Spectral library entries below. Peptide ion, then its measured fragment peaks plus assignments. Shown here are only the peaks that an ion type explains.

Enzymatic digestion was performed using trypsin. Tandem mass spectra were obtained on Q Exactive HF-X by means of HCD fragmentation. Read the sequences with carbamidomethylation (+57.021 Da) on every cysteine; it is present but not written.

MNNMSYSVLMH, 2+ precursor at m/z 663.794
104.055 Th, 89 Imm-M
110.073 Th, 30 Imm-H
136.077 Th, 17 Imm-Y
156.079 Th, 100 y1
218.099 Th, 16 a2
229.066 Th, 22 b2-NH3
229.095 Th, 23 NN internal
246.094 Th, 91 b2
269.109 Th, 8 y2-H2O
287.121 Th, 56 y2
300.195 Th, 7 SVL internal
343.111 Th, 31 b3-NH3
360.138 Th, 72 b3
400.206 Th, 37 y3
499.279 Th, 10 y4
586.310 Th, 30 y5
749.375 Th, 24 y6
836.407 Th, 53 y7
967.445 Th, 14 y8
1081.493 Th, 15 y9
Conf.: almost certain, 99%